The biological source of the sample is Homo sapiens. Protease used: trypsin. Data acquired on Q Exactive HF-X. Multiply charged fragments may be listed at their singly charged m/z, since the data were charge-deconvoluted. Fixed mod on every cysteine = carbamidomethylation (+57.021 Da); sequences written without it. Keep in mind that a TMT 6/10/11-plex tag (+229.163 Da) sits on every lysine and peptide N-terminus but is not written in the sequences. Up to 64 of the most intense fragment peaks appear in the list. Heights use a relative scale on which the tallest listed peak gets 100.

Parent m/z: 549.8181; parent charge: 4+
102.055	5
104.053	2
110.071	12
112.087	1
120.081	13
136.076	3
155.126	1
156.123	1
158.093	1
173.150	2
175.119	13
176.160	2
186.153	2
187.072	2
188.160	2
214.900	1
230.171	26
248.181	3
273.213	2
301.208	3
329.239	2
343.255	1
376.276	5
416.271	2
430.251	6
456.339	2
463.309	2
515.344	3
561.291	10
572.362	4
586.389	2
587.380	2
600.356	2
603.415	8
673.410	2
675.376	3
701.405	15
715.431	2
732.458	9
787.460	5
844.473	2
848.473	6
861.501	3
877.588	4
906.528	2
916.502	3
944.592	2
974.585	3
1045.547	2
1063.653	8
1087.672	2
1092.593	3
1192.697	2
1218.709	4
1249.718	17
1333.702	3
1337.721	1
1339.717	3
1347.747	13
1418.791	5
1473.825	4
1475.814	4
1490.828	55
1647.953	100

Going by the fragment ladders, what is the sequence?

Given a precursor m/z of 549.8181 and a charge of 4+, the neutral mass equals 2195.243 Da.

The y-ion series, read from the C-terminus, with a start of 19.018 (water plus a proton):
y1 376.276: +357.258 = K(+229.16)
y2 463.309: +87.033 = S
y4 877.588: +414.279 = a gap that could be G + K(+229.16)
y ion 1063.653: +186.065 = a gap that could be W, or A + D, or E + G
y ion 1192.697: +129.044 = E
y ion 1249.718: +57.021 = G
Intact peptide (MH+) less the final y ion: 946.53 = a stretch that the mass alone does not identify

b-ion series, N-terminus onward, starting at 1.007 (a proton):
b1 329.239: +328.232 = V with the terminal +229.16
b2 416.271: +87.032 = S
b3 515.344: +99.073 = V
b4 572.362: +57.018 = G
b5 701.405: +129.043 = E
b6 848.473: +147.068 = F

The complement of y 1249.718 lies 99.07 from b 848.473: V

Result: VSVGEFVGE[186.065][414.279]SK, incomplete where a mass is shown.

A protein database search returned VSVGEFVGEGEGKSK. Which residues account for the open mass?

Gap 186.065 -> GE (186.064)
Gap 414.279 -> GK[TMT6plex] (414.279)
The whole peptide comes to 2195.241 Da, against 2195.243 measured.

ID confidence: near certain, 99%
Peaks accounted for: 102.055 E immonium, 120.081 F immonium, 230.171 cleaved tag, 329.239 b1, 376.276 y1, 416.271 b2, 463.309 y2, 515.344 b3, 572.362 b4, 673.410 a5, 701.405 b5, 848.473 b6, 877.588 y4, 1063.653 y6, 1192.697 y7, 1249.718 y8